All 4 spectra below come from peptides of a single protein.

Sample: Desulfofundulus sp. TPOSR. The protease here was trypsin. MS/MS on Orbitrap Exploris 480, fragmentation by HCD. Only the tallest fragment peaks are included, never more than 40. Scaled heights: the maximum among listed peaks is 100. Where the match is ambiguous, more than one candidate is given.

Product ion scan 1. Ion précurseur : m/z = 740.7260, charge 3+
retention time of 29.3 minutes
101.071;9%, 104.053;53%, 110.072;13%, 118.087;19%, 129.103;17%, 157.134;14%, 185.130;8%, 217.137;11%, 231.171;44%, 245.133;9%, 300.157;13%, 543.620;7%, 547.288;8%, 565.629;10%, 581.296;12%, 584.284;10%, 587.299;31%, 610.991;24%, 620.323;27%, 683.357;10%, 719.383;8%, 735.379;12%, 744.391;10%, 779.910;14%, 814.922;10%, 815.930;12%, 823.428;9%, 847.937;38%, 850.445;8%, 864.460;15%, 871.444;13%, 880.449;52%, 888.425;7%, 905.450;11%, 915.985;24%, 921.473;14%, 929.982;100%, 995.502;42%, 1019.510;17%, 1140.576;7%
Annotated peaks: y1 +V = 118.087 | y2 +L = 231.171 | b6 = 584.284 | b7 +V = 683.357 | b11 = 1140.576 | b14++ +PIH = 744.391 | b15++ +A = 779.910 | b16++ +S = 823.428 | b17++ +N = 880.449 | b18++ +V = 929.982 | b19++ +M = 995.502 | b14-H2O++ = 735.379 | b17-H2O++ = 871.444 | b18-NH3++ = 921.473 | internal-ML-CO = 217.137 | internal-ML = 245.133 | immonium Q = 101.071 | immonium M = 104.053 | immonium H = 110.072
Interpretation: MPQGGIVEKEAPIHASNVMLV, 99%

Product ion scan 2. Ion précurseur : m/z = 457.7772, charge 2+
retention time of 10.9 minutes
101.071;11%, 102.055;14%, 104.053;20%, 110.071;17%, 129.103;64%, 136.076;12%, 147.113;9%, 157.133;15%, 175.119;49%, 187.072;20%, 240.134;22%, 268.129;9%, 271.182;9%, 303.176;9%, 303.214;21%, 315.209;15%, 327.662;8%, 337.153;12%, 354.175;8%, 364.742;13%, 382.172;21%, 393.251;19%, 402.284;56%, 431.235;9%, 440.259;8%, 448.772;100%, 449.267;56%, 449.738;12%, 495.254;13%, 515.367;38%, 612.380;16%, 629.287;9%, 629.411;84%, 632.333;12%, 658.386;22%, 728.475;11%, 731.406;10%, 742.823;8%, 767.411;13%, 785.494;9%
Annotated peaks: y1 +R = 175.119 | y2 +K = 303.214 | y3 +V = 402.284 | y4 +I = 515.367 | y5 +N = 629.411 | y5++ = 315.209 | y6 +V = 728.475 | y6++ = 364.742 | y7 +G = 785.494 | y7++ = 393.251 | b2 +EG = 187.072 | y5-NH3 = 612.380 | b3-H2O = 268.129 | b4-H2O = 382.172 | b5-H2O = 495.254 | a1 = 102.055 | prec-H2O++ = 448.772
Interpretation: EGVNIVKR, 99%

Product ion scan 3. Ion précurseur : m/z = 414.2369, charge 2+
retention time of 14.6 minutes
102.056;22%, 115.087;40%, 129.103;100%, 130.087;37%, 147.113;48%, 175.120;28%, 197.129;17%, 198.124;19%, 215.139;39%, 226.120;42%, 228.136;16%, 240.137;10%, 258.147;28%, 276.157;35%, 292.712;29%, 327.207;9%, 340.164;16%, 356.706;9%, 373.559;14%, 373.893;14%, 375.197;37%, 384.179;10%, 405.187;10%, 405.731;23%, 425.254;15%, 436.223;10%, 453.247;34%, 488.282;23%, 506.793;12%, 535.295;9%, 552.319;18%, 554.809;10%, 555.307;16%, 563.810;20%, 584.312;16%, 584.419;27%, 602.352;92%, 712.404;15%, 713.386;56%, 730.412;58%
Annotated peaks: y1 +K = 147.113 | y2 +E = 276.157 | y6 = 602.352 | y7 +Q = 730.412 | b2 +PQ = 226.120 | b4 +GG = 340.164 | b5 +I = 453.247 | b6 +V = 552.319 | y1-H2O = 129.103 | y1-NH3 = 130.087 | y2-H2O = 258.147 | y7-H2O = 712.404 | y7-NH3 = 713.386 | y7-H2O++ = 356.706 | b5-NH3 = 436.223 | b6-NH3 = 535.295 | a2 = 198.124 | a5 = 425.254 | internal-GGI = 228.136 | internal-GGIV = 327.207 | immonium E = 102.056
Interpretation: PQGGIVEK, 99%

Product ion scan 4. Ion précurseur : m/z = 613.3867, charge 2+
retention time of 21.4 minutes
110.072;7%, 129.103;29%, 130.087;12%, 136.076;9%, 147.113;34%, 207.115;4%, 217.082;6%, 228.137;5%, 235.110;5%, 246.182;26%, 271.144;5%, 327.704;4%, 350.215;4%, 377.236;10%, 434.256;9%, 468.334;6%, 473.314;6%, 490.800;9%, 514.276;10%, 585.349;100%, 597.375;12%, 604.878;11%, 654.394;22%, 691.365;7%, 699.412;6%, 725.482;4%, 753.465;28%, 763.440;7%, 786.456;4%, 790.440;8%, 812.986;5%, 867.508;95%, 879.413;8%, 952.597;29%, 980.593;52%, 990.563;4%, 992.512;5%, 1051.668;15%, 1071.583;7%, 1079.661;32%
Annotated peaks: y1 +K = 147.113 | y2 +V = 246.182 | y4 +NI = 473.314 | b4 = 468.334 | b5 +E = 597.375 | b6 +G = 654.394 | b6++ = 327.704 | b7 +V = 753.465 | b7++ = 377.236 | b8 +N = 867.508 | b8++ = 434.256 | b9 +I = 980.593 | b9++ = 490.800 | b10 +V = 1079.661 | y1-H2O = 129.103 | y1-NH3 = 130.087 | a9 = 952.597 | a10 = 1051.668 | prec-NH3++ = 604.878 | internal-NI = 228.137 | internal-GVN = 271.144
Interpretation: RVIVEGVNIVK, 99%

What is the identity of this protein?
Large ribosomal subunit protein uL24 (rplX, A0A1M6G8N8, Desulfofundulus thermosubterraneus).

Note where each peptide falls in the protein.
RVIVEGVNIVK (35-45), EGVNIVKR (39-46), MPQGGIVEKEAPIHASNVMLV (54-74), PQGGIVEK (55-62).

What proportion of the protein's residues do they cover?
33/106 residues (31%).